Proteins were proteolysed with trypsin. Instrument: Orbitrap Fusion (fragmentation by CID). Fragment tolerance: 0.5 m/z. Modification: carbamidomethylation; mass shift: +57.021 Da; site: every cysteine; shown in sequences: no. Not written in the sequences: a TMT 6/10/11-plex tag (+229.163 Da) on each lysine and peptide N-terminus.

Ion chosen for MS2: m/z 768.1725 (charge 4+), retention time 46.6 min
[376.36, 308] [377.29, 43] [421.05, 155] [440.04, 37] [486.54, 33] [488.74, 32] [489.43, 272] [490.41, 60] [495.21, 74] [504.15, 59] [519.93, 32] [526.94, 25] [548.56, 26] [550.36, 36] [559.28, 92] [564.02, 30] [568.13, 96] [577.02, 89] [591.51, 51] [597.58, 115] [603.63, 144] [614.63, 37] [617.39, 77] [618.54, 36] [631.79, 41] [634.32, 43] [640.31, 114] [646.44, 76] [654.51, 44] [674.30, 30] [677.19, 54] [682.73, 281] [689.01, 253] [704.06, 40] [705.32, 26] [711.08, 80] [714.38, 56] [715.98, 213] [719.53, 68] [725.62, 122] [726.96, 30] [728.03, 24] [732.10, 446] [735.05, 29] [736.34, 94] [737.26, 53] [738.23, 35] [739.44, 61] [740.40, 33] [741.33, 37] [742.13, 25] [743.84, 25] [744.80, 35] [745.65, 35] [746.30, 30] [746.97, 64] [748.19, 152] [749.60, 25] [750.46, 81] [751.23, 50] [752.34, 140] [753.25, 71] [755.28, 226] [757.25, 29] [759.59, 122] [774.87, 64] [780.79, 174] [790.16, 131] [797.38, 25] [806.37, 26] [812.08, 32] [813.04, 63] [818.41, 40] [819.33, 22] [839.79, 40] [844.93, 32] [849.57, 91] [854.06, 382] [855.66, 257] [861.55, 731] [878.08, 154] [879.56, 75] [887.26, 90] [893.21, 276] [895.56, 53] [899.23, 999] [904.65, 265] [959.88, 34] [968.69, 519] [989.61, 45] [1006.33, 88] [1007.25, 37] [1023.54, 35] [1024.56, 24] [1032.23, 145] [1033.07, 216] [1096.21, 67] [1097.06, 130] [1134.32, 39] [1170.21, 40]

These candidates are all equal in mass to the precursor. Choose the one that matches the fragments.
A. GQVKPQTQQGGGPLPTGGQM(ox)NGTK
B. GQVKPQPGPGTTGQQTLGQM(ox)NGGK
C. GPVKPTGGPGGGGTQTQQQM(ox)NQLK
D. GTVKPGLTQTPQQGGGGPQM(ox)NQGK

Answer: C, GPVKPTGGPGGGGTQTQQQM(ox)NQLK.

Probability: 99%
Assigned peaks: 376.36 y_1; 377.29 y_1 13C; 421.05 b_4++; 489.43 y_2; 490.41 y_2 13C; 568.13 y_7++ or b_8-H2O++; 577.02 b_8++; 617.39 y_3; 618.54 y_3 13C; 682.73 b_11++ or y_9++; 711.08 b_12++; 790.16 b_14++; 854.06 y_13++ or b_15++; 861.55 y_5-NH3; 904.65 b_16++; 968.69 b_17++; 1097.06 b_19++